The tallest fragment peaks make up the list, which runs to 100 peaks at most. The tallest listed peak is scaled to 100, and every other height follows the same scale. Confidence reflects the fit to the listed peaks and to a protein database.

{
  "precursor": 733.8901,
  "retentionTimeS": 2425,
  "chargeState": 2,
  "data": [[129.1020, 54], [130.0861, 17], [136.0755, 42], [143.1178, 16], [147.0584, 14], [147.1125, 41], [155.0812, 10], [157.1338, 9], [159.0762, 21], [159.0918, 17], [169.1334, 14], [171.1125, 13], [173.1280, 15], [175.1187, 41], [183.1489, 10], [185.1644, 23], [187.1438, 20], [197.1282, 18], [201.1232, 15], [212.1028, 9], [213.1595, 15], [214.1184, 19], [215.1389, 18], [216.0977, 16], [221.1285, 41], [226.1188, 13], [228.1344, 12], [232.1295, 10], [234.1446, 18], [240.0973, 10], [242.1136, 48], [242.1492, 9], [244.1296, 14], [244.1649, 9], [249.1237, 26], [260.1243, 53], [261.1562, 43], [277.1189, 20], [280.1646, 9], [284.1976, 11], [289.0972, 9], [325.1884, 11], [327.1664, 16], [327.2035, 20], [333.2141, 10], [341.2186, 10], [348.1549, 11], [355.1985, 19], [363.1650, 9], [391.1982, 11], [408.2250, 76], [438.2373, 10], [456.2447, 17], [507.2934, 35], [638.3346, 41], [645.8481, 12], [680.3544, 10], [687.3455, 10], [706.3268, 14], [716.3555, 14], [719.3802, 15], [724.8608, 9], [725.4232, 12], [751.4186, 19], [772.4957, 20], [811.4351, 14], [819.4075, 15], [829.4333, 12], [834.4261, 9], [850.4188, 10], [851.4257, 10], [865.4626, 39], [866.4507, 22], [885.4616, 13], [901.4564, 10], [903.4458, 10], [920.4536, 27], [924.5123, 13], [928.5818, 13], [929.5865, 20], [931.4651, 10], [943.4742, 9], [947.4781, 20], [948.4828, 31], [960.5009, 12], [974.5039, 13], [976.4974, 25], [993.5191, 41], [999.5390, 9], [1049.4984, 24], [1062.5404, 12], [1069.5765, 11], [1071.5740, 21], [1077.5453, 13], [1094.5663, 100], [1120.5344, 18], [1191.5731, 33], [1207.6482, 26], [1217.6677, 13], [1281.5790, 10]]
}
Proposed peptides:
#1 TGTLTQNIMVFNK, 0.99
Mods: none
Explained intensity: 41%
Cleavages seen: 11 of 12
Protein: Phospholipid-transporting ATPase ID (ATP8B2, P98198)
Protein positions: 413-425
Organism: Homo sapiens
Neutral mass: 1465.766 Da
Residues whose order the peaks leave open: T1-G2
Assigned peaks:
129.10,y1-H2O
130.09,y1-NH3
147.11,y1
159.08,b2
232.13,a3
242.11,b3-H2O
244.13,y2-NH3
260.12,b3
261.16,y2
355.20,b4-H2O
391.20,y3-NH3
408.23,y3
456.24,b5-H2O
507.29,y4
638.33,y5
645.85,y11-H2O 2+
716.36,b7
751.42,y6
811.44,b8-H2O
829.43,b8
865.46,y7
976.50,y8-NH3
993.52,y8
1077.55,y9-NH3
1094.57,y9
1207.65,y10

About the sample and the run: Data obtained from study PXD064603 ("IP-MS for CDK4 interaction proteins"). The sample was obtained from Homo sapiens. Experimental condition: strain: HEK-293T; material: cells; genotype: Flag-CDK4 overexpression; treatment: anti-Flag immunoprecipitation; time: 48 h after transfection; extract: Flag M2-agarose pull-down, SDS-PAGE. The enzyme used for digestion was trypsin. MS2 spectra: HCD, acquired on Orbitrap Fusion Lumos.